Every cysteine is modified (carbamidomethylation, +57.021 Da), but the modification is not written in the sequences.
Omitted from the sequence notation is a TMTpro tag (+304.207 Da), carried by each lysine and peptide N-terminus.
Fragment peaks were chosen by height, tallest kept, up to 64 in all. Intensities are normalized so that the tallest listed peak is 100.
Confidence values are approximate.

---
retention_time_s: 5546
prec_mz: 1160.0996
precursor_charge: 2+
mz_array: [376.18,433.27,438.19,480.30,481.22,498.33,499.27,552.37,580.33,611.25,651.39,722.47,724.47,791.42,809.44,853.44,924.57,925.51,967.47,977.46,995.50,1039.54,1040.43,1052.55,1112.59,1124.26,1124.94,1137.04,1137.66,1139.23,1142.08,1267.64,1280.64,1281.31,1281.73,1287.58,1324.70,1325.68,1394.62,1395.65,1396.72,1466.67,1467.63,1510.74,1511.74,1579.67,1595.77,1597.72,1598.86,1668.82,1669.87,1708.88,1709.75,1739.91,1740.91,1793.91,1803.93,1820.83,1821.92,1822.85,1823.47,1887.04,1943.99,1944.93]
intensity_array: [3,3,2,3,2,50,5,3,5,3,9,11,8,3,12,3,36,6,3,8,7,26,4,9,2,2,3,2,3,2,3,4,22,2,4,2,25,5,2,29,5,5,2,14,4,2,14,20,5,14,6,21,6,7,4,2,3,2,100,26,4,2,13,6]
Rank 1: AGFAASWGIDDAELIPPER - almost certain, 99%
PTMs: only the fixed ones; Molecular formula: C99[13C]7H160N24[15N]2O32; Intensity explained: 94%; Backbone bonds with an ion: 14 of 18; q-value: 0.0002; Protein: Dimethylglycine oxidase (KY5_1140, A0A291Q3R3)
Identified fragments: 376.18 [b1], 433.27 [b2], 480.30 [y4-H2O], 498.33 [y4], 499.27 [y4 M+1], 552.37 [a3], 580.33 [b3], 611.25 [y5], 651.39 [b4], 722.47 [b5], 724.47 [y6], 791.42 [b6-H2O], 809.44 [b6], 853.44 [y7], 924.57 [y8], 925.51 [y8 M+1], 967.47 [a7], 977.46 [b7-H2O], 995.50 [b7], 1039.54 [y9], 1040.43 [y9 M+1], 1052.55 [b8], 1267.64 [y11], 1280.64 [b10], 1324.70 [y12], 1325.68 [y12 M+1], 1395.65 [b11], 1396.72 [b11 M+1], 1466.67 [b12], 1467.63 [b12 M+1], 1510.74 [y13], 1511.74 [y13 M+1], 1595.77 [b13], 1597.72 [y14], 1598.86 [y14 M+1], 1668.82 [y15], 1669.87 [y15 M+1], 1708.88 [b14], 1709.75 [b14 M+1], 1739.91 [y16], 1740.91 [y16 M+1], 1793.91 [a15], 1803.93 [b15-H2O], 1821.92 [b15], 1822.85 [b15 M+1], 1887.04 [y17], 1943.99 [y18], 1944.93 [y18 M+1]

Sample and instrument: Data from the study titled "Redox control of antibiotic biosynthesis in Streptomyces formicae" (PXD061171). The biological material was derived from Streptomyces formicae. Enzymatic digestion was performed using trypsin. Note that the data were acquired on Orbitrap Eclipse with CID fragmentation. Low-resolution MS/MS; allow 0.5 m/z on fragment masses.